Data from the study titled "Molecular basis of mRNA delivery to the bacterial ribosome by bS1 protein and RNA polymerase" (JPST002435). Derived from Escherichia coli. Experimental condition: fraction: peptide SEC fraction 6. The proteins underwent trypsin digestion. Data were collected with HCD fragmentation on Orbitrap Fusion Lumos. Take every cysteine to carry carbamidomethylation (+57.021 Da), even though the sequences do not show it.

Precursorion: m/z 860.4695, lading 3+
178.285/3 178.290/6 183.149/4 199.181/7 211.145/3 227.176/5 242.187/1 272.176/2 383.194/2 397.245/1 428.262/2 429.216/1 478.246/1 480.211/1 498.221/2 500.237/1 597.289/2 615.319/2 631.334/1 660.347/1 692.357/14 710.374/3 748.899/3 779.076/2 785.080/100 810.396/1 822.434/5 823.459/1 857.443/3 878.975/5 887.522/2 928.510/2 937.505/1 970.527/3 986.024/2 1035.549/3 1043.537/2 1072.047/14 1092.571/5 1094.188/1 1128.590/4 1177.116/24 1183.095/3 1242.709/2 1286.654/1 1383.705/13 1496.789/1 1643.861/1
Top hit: LLPLGDDVIFIPGHGPLSTLGYER (confidence 0.99)
Molecular formula: C120H187N29O34 | Error: +2.8 ppm | Matched intensity: 85% | Source protein: Hydroxyacylglutathione hydrolase GloC (gloC, P75849) | Protein's organism: Escherichia coli | Measured neutral mass: 2578.387 Da | Order not shown by the fragments: P16-R24
Peak labels: internal LP-28 = 183.149, a2 = 199.181, internal LP = 211.145, b2 = 227.176, internal PLGD = 383.194, internal PLGDD = 498.221, internal PLGDDV = 597.289, y11(2+) = 615.319, y13(2+) = 692.357, y14(2+) = 748.899, y22(3+) = 785.080, y15(2+) = 822.434, b8 = 823.459, y16(2+) = 878.975, y17(2+) = 928.510, y18(2+) = 986.024, y9 = 1035.549, y19(2+) = 1043.537, y20(2+) = 1072.047, y10 = 1092.571, y21(2+) = 1128.590, y22(2+) = 1177.116, y12 = 1286.654, y13 = 1383.705, y14 = 1496.789, y15 = 1643.861